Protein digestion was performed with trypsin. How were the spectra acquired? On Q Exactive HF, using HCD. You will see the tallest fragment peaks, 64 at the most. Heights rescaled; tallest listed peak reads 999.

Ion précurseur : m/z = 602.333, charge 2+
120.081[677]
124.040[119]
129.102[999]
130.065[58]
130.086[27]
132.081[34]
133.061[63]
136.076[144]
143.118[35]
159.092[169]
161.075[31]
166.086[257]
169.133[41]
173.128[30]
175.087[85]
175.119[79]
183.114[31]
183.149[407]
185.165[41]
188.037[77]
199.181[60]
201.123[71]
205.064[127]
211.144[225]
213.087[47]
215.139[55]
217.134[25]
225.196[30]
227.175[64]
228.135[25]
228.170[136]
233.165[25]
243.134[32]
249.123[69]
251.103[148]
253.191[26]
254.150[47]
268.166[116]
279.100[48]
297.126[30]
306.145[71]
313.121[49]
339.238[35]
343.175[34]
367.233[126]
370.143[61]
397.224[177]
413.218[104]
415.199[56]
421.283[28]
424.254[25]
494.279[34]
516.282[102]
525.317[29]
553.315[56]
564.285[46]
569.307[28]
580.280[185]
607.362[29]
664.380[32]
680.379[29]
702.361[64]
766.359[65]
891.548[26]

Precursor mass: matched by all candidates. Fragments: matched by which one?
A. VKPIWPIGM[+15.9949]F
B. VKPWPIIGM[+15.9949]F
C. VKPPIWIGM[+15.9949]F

A
Matching the b and y ions to the spectrum gives 7 for A, 5 for B and 5 for C.

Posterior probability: 99%
Peak labels:
166.09: y1
313.12: y2
370.14: y3
580.28: y5
766.36: y6
228.17: b2
891.55: b8
249.12: y2-CH4SO
306.15: y3-CH4SO
516.28: y5-CH4SO
702.36: y6-CH4SO
211.14: b2-NH3
421.28: b4-NH3
607.36: b5-NH3
268.17: int(PIG)
339.24: int(KPI)
397.22: int(PIW)
415.20: int(PIGM[+15.9949])
494.28: int(PIWP)
525.32: int(KPIW)
664.38: int(PIWPIG)
120.08: imm. F
159.09: imm. W